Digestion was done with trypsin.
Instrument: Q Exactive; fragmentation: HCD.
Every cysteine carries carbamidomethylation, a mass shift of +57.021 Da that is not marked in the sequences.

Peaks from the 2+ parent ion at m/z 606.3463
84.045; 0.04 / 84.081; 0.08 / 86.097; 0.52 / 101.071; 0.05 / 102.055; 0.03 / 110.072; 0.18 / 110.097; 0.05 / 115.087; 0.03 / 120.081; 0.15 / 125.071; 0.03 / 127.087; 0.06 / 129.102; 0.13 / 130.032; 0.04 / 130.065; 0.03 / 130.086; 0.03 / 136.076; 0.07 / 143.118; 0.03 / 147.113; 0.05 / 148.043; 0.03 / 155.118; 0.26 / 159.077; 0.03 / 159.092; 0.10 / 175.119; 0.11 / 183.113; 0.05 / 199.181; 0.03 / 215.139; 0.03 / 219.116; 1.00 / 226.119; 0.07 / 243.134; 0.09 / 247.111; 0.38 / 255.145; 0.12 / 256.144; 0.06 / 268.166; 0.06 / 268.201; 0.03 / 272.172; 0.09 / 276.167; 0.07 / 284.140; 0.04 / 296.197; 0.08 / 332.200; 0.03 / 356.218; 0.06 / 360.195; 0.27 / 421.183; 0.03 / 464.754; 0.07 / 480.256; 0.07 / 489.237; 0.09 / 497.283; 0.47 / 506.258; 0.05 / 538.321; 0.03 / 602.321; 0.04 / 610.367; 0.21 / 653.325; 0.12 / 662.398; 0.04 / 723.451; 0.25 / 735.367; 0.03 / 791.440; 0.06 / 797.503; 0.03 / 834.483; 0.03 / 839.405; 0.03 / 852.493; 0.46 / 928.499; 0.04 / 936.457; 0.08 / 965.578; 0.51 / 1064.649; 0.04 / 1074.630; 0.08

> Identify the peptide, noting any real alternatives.
M[+15.9949]VIELLPQPR
Assignment confidence: 99%

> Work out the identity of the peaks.
a(2) 219.12
immonium L/I 86.10
y(8) 965.58
y(4) 497.28
y(7) 852.49
b(2) 247.11
b(3) 360.20
y(6) 723.45
y(5) 610.37
y(2)-NH3 255.15
y(1) 175.12
y(2) 272.17
internal IE 243.13
b(4) 489.24
b(3)-CH4SO 296.20
internal PQ 226.12
y(4)-NH3 480.26
internal IEL 356.22
immonium Q 101.07
b(2)-CH4SO 183.11
y(9) 1064.65
immonium E-H2O 84.05
b(5) 602.32
a(3) 332.20
y(7)-H2O 834.48
b(5)-CH4SO 538.32
immonium E 102.06
internal IE-CO 215.14

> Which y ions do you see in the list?
y1, y2, y4, y5, y6, y7, y8 and y9.

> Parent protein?
Trigger factor (tig, B5Y8Q5, Coprothermobacter proteolyticus), residues 104 to 113.